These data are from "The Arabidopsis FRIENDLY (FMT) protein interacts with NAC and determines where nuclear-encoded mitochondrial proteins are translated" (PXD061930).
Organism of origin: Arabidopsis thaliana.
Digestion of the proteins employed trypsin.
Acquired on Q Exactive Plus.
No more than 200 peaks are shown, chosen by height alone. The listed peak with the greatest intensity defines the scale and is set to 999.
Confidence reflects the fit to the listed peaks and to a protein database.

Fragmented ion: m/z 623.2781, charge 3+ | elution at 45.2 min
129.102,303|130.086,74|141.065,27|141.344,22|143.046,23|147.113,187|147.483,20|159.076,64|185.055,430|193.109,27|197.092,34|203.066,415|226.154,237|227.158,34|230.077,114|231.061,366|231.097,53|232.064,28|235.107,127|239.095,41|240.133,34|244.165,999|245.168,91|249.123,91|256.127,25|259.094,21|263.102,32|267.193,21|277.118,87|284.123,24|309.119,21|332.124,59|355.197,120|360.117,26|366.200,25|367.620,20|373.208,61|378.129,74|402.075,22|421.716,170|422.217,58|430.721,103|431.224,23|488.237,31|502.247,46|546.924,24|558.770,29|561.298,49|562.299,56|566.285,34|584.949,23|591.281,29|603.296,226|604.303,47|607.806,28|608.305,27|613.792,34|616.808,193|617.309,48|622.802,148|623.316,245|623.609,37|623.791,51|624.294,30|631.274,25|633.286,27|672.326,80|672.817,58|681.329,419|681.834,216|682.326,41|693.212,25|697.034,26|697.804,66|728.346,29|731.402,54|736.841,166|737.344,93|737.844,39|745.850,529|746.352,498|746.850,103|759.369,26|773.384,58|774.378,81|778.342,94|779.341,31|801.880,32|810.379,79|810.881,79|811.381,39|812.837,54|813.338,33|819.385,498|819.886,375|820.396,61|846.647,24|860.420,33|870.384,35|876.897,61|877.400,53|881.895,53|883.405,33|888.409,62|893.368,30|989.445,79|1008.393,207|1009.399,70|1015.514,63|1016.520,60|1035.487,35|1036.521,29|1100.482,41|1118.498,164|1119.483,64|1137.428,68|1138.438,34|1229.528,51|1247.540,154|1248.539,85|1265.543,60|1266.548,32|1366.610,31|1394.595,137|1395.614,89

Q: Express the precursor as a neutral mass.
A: 1866.812 Da [(m/z − 1.00728) × 3].

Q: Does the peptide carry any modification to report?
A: Negative.

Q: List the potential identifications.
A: DDFEETRDEKTEEPK
Confidence: 0.99

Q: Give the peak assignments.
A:
129.102 → y1-H2O
130.086 → y1-NH3
147.113 → y1
203.066 → a2
226.154 → y2-H2O
227.158 → y2-H2O 13C
231.061 → b2
231.097 → internal-ET
232.064 → b2 13C
235.107 → internal-DF-CO
244.165 → y2
245.168 → y2 13C
249.123 → internal-FE-CO
259.094 → internal-EE
263.102 → internal-DF
277.118 → internal-FE
355.197 → y3-H2O
360.117 → b3-H2O
366.200 → y6++
373.208 → y3
378.129 → b3
421.716 → y7-H2O++
422.217 → y7-H2O++ 13C
430.721 → y7++
431.224 → y7++ 13C
488.237 → y8++
502.247 → y4
566.285 → y9++
603.296 → y5
604.303 → y5 13C
607.806 → y10-H2O++
608.305 → y10-H2O++ 13C
616.808 → y10++
617.309 → y10++ 13C
672.326 → y11-H2O++
672.817 → y11-NH3++
681.329 → y11++
681.834 → y11++ 13C
736.841 → y12-H2O++
737.344 → y12-H2O++ 13C
737.844 → y12-H2O++ 13C2
745.850 → y12++
746.352 → y12++ 13C
746.850 → y12++ 13C2
810.379 → y13-H2O++
810.881 → y13-H2O++ 13C
811.381 → y13-H2O++ 13C2
812.837 → b13++
813.338 → b13++ 13C
819.385 → y13++
819.886 → y13++ 13C
876.897 → y14++
877.400 → y14++ 13C
893.368 → b7
1008.393 → b8
1009.399 → b8 13C
1137.428 → b9
1138.438 → b9 13C

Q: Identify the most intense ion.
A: At m/z 244.165: y2, corresponding to the last 2 residues (PK), charge 1+.

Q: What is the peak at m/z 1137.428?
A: The peak at m/z 1137.428 is b9: the first 9 residues (DDFEETRDE), charge 1+.